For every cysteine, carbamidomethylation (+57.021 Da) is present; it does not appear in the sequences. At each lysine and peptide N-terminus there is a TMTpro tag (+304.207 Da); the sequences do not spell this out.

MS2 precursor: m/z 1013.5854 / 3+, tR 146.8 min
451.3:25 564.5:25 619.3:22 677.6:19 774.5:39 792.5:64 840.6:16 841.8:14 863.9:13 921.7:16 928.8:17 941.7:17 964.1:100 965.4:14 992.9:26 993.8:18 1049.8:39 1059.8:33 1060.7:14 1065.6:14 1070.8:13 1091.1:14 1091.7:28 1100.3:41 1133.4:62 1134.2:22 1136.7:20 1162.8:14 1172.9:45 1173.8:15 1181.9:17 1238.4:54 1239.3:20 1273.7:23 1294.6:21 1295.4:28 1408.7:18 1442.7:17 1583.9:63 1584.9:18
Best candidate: SLFDDKAVEIEELTYIIK
Confidence in the match: very strong
Mass error: -2.1 ppm
Matched intensity: 35%
Backbone bonds with an ion: 9 of 17
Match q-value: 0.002
Species: Homo sapiens
Order not shown by the fragments: S1-D4, D5-I10
Peaks accounted for:
451.3 25 y1
564.5 25 y2
619.3 22 unknown
677.6 19 y3
774.5 39 unknown
792.5 64 unknown
840.6 16 y4
841.8 14 unknown
863.9 13 b10^2
921.7 16 unknown
928.8 17 b11^2
941.7 17 y5
964.1 100 unknown
965.4 14 unknown
992.9 26 b12^2
993.8 18 unknown
1049.8 39 b13^2
1059.8 33 unknown
1060.7 14 unknown
1065.6 14 unknown
1070.8 13 unknown
1091.1 14 b14-18^2
1091.7 28 unknown
1100.3 41 b14^2
1133.4 62 unknown
1134.2 22 unknown
1136.7 20 y14^2
1162.8 14 unknown
1172.9 45 b15-18^2
1173.8 15 unknown
1181.9 17 b15^2
1238.4 54 b16^2
1239.3 20 unknown
1273.7 23 unknown
1294.6 21 unknown
1295.4 28 unknown
1408.7 18 unknown
1442.7 17 unknown
1583.9 63 unknown
1584.9 18 unknown

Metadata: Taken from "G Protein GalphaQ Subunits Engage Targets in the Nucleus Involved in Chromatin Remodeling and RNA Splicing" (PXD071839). Biological source: Homo sapiens. Conditions of this sample: strain: HEK293A; material: cells; extract: streptavidin pulldown of biotinylated proteins; multiplexed conditions: Galphaq(Q209L)-TurboID, Galphaq(wild type)-TurboID, TurboID-CaaX control. The proteins were cleaved with trypsin. Fragment spectra were generated by CID and measured on Orbitrap Fusion. Fragments were measured at unit resolution, so match them within 0.5 m/z.